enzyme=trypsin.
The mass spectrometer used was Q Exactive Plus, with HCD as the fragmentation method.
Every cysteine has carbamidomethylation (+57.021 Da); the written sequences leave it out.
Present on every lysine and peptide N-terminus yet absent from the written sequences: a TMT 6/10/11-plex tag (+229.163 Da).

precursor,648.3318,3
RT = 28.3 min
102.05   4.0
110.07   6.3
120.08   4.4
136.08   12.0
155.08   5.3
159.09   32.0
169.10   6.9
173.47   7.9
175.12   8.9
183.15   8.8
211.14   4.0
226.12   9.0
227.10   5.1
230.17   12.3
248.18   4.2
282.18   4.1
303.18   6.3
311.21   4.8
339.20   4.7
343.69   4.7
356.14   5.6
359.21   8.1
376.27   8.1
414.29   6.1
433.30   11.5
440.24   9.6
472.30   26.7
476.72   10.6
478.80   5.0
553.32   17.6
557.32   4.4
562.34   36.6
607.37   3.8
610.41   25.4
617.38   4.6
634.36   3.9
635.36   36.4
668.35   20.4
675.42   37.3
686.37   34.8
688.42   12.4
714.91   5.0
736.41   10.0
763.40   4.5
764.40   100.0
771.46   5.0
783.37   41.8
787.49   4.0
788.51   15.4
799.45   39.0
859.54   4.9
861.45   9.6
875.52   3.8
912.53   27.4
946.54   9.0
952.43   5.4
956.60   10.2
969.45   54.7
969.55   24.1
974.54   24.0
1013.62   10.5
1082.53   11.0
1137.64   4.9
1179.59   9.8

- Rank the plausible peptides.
  ELYEPLWDDLHQR
How sure: 99%

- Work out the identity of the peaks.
  175.12 y(1) +R, 303.18 y(2) +Q, 440.24 y(3) +H, 553.32 y(4) +L, 668.35 y(5) +D, 783.37 y(6) +D, 969.45 y(7) +W, 1082.53 y(8) +L, 1179.59 y(9) +P, 359.21 b(1) +E, 472.30 b(2) +L, 635.36 b(3) +Y, 764.40 b(4) +E, 861.45 b(5) +P, 974.54 b(6) +L, 952.43 y(7)-NH3, 476.72 y(7)-NH3 2+, 607.37 a(3), 736.41 a(4), 946.54 a(6), 183.15 internal PL-CO, 211.14 internal PL, 227.10 internal EP, 102.05 imm(E), 110.07 imm(H), 136.08 imm(Y), 159.09 imm(W), 230.17 whole tag

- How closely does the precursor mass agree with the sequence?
  The calculated value is m/z 648.3335, and the resulting error is -2.7 ppm.

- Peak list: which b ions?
  b1, b2, b3, b4, b5 and b6.